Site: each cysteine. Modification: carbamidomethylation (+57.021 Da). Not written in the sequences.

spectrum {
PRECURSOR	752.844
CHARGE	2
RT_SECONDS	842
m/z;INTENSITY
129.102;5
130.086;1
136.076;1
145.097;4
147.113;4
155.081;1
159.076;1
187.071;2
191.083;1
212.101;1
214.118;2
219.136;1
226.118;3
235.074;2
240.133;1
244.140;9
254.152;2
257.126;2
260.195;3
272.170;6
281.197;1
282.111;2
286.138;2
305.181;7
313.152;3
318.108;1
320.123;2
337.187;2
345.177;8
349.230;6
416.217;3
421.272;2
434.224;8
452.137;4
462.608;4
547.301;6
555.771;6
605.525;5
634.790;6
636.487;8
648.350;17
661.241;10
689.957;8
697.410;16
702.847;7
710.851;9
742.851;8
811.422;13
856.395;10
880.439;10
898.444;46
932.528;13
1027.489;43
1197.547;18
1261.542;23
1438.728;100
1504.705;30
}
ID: TAASM[+15.9949]ESYTLEGTK, probability 0.99
Modified residues: oxidation on M5
Molecular formula: C62H101N15O26S
Theoretical neutral mass: 1503.6763 Da
Cleavages seen: 9 of 13
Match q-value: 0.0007
Residues the ladder does not order: T1-A3, S4-M5, G12-T13
Interpreted peaks: 129.102 [y1-H2O], 130.086 [y1-NH3], 136.076 [imm Y], 145.097 [a2], 147.113 [y1], 155.081 [b2-H2O], 226.118 [b3-H2O], 305.181 [y3], 313.152 [b4-H2O], 416.217 [y4-H2O], 434.224 [y4], 547.301 [y5], 648.350 [y6], 811.422 [y7], 880.439 [y8-H2O], 898.444 [y8], 1027.489 [y9], 1261.542 [y11]

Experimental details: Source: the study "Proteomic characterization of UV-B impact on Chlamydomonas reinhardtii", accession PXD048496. Sample from Chlamydomonas reinhardtii. Recorded for this sample: material: cells, membrane-enriched pellet; treatment: control (UV-B blocked); time: 16 h; medium: High Salt Medium. Proteolytic enzyme: trypsin. Instrument = Q Exactive HF.